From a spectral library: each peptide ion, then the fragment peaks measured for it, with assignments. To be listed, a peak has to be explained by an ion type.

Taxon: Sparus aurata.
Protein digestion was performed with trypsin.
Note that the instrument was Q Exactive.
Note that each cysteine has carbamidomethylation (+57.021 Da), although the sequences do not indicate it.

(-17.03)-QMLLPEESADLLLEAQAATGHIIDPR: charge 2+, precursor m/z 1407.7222
1. 199.107  24 <internal-PE-CO>
2. 201.122  20 <internal-DL-CO>
3. 227.101  55 <internal-PE>
4. 229.117  28 <internal-DL>
5. 254.160  15 <y2-H2O+>
6. 255.144  31 <y2-NH3+>
7. 259.092  10 <internal-EE>
8. 272.170  999 <y2+>
9. 328.167  23 <a3+>
10. 342.201  17 <internal-DLL>
11. 356.143  120 <internal-PEE>
12. 356.163  65 <b3+>
13. 441.252  12 <a4+>
14. 443.175  53 <internal-PEES>
15. 469.247  29 <b4+>
16. 514.215  16 <internal-PEESA>
17. 613.363  25 <y5+>
18. 629.238  180 <internal-PEESAD>
19. 695.349  11 <b6+>
20. 750.424  16 <y6+>
21. 807.444  41 <y7+>
22. 908.491  48 <y8+>
23. 964.438  12 <b9-H2O+>
24. 979.524  49 <y9+>
25. 1050.564  46 <y10+>
26. 1165.093  13 <y22-NH3++>
27. 1173.588  36 <y22++>
28. 1178.626  41 <y11+>
29. 1210.559  16 <b11+>
30. 1249.661  70 <y12+>
31. 1378.706  68 <y13+>
32. 1399.215  17 <precursor-NH3++>
33. 1491.782  82 <y14+>
34. 1604.863  55 <y15+>
35. 1717.948  20 <y16+>
36. 1832.963  14 <y17+>
37. 1904.007  16 <y18+>
38. 1991.036  23 <y19+>
39. 1992.056  33 <y19+ M+1>
40. 2346.177  30 <y22+>
41. 2543.271  93 <b24+>
How sure: 99%

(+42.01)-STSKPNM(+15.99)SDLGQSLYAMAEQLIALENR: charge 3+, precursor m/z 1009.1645
1. 212.102  50 <internal-PN>
2. 213.086  75 <b2-H2O+>
3. 216.133  65 <internal-SK>
4. 235.107  91 <internal-YA>
5. 240.096  56 <internal-EQ-H2O>
6. 242.148  50 <internal-QL>
7. 255.107  133 <internal-GQS-H2O>
8. 258.108  81 <internal-EQ>
9. 272.134  49 <y2-NH3+>
10. 273.118  53 <internal-GQS>
11. 289.161  358 <y2+>
12. 299.170  55 <internal-LGQ>
13. 300.118  164 <b3-H2O+>
14. 318.128  95 <b3+>
15. 329.144  139 <internal-AEQ>
16. 418.202  446 <y3+>
17. 428.213  56 <b4-H2O+>
18. 442.226  75 <internal-AEQL>
19. 446.222  116 <b4+>
20. 531.286  461 <y4+>
21. 561.196  66 <internal-PNM(+15.99)SD>
22. 602.323  999 <y5+>
23. 652.790  69 <b12++>
24. 687.300  385 <b13-H2O++>
25. 696.305  349 <b13++>
26. 715.406  685 <y6+>
27. 743.842  197 <b14-H2O++>
28. 804.356  72 <b7+>
29. 825.378  48 <b15-H2O++>
30. 828.489  363 <y7+>
31. 834.378  121 <b15++>
32. 869.894  125 <b16++>
33. 939.523  58 <y8-NH3+>
34. 956.549  306 <y8+>
35. 1006.408  313 <b9+>
36. 1085.590  430 <y9+>
37. 1119.493  158 <b10+>
38. 1139.604  53 <y10-NH3+>
39. 1156.030  70 <b21++>
40. 1156.630  513 <y10+>
41. 1176.517  94 <b11+>
42. 1287.669  483 <y11+>
43. 1304.566  103 <b12+>
44. 1341.678  48 <y12-NH3+>
45. 1358.707  387 <y12+>
46. 1373.593  205 <b13-H2O+>
47. 1391.603  91 <b13+>
48. 1486.675  71 <b14-H2O+>
49. 1504.686  175 <b14+>
50. 1521.766  372 <y13+>
51. 1667.743  89 <b15+>
52. 1738.792  50 <b16+>
How sure: 90%

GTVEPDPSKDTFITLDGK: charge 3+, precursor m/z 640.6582
1. 141.065  291 <b2-H2O+>
2. 147.112  279 <y1+>
3. 173.128  477 <internal-TV-CO>
4. 185.092  429 <internal-PS>
5. 201.122  287 <internal-TV>
6. 204.134  856 <y2+>
7. 213.086  582 <internal-PD>
8. 229.118  458 <internal-VE>
9. 240.134  999 <b3-H2O+>
10. 258.144  406 <b3+>
11. 313.186  293 <internal-PSK>
12. 319.160  770 <y3+>
13. 428.214  300 <internal-DPSK>
14. 432.245  356 <y4+>
15. 533.293  899 <y5+>
16. 661.352  762 <y12++>
17. 767.392  906 <y14++>
18. 822.907  525 <y15-H2O++>
19. 894.495  399 <y8+>
20. 1009.524  373 <y9+>
How sure: 99%

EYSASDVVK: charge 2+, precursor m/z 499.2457
1. 72.081  290 <immonium V>
2. 84.045  180 <immonium E-H2O>
3. 84.081  187 <immonium K-NH3>
4. 102.055  206 <a1+>
5. 129.102  200 <y1-H2O+>
6. 130.086  152 <y1-NH3+>
7. 131.082  370 <internal-SA-CO>
8. 136.076  999 <immonium Y>
9. 147.113  477 <y1+>
10. 159.076  308 <internal-SA>
11. 246.109  64 <internal-SAS>
12. 246.181  488 <y2+>
13. 265.118  745 <a2+>
14. 274.102  69 <internal-ASD>
15. 275.103  204 <b2-H2O+>
16. 293.113  81 <b2+>
17. 302.135  267 <internal-SDV>
18. 345.248  229 <y3+>
19. 361.135  167 <internal-SASD>
20. 362.134  259 <b3-H2O+>
21. 373.172  106 <internal-ASDV>
22. 460.277  98 <y4+>
23. 547.308  683 <y5+>
24. 618.346  268 <y6+>
25. 705.377  578 <y7+>
How sure: 99%

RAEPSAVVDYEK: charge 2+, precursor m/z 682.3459
1. 101.107  66 <immonium K>
2. 102.055  318 <immonium E>
3. 112.087  81 <immonium R-NH3>
4. 129.102  783 <y1-H2O+>
5. 130.086  423 <y1-NH3+>
6. 136.075  581 <immonium Y>
7. 147.112  880 <y1+>
8. 258.144  317 <y2-H2O+>
9. 276.154  329 <y2+>
10. 356.192  79 <b7++>
11. 357.186  149 <b3+>
12. 439.217  280 <y3+>
13. 554.243  175 <y4+>
14. 612.307  232 <b6+>
15. 673.833  122 <precursor-NH3++>
16. 711.375  380 <b7+>
17. 782.450  109 <a8+>
18. 810.444  152 <b8+>
19. 908.444  86 <b9-NH3+>
20. 925.469  999 <b9+>
21. 1088.531  208 <b10+>
22. 1189.585  92 <a11+>
23. 1190.580  113 <a11+ M+1>
24. 1217.575  233 <b11+>
How sure: 99%

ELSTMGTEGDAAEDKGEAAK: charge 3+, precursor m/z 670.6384
1. 141.065  97 <internal-GT-H2O>
2. 143.081  121 <internal-AA>
3. 147.112  266 <y1+>
4. 159.076  97 <internal-GT>
5. 161.092  97 <internal-ST-CO>
6. 171.076  150 <internal-ST-H2O>
7. 187.071  49 <internal-EG>
8. 189.087  102 <internal-ST>
9. 201.123  40 <y2-NH3+>
10. 203.102  48 <internal-TE-CO>
11. 205.100  83 <internal-TM-CO>
12. 213.086  39 <internal-TE-H2O>
13. 215.138  999 <a2+>
14. 218.149  111 <y2+>
15. 225.123  190 <b2-H2O+>
16. 231.097  57 <internal-TE>
17. 233.094  35 <internal-TM>
18. 243.133  223 <b2+>
19. 244.092  41 <internal-GDA>
20. 258.108  38 <internal-DAA>
21. 270.108  72 <internal-GTE-H2O>
22. 284.087  45 <internal-EGD-H2O>
23. 288.118  47 <internal-GTE>
24. 289.186  129 <y3+>
25. 290.116  66 <internal-TMG>
26. 302.097  41 <internal-EGD>
27. 312.154  135 <b3-H2O+>
28. 413.202  168 <b4-H2O+>
29. 475.250  168 <y5+>
30. 495.248  94 <y10++>
31. 572.264  46 <y12-H2O++>
32. 581.271  235 <y12++>
33. 603.346  190 <y6+>
34. 636.788  101 <y13-H2O++>
35. 645.792  167 <y13++>
36. 687.310  36 <y14-H2O++>
37. 687.812  53 <y14-H2O++ M+1>
38. 696.316  165 <y14++>
39. 715.821  155 <y15-H2O++>
40. 718.371  193 <y7+>
41. 724.826  650 <y15++>
42. 781.341  74 <y16-H2O++>
43. 790.347  260 <y16++>
44. 840.870  105 <y17++>
45. 847.414  233 <y8+>
46. 875.380  48 <y18-H2O++>
47. 884.387  144 <y18++>
48. 918.450  291 <y9+>
49. 989.487  248 <y10+>
50. 1104.515  102 <y11+>
51. 1161.538  315 <y12+>
52. 1272.568  37 <y13-H2O+>
53. 1290.577  110 <y13+>
54. 1391.628  35 <y14+>
55. 1448.646  86 <y15+>
How sure: 99%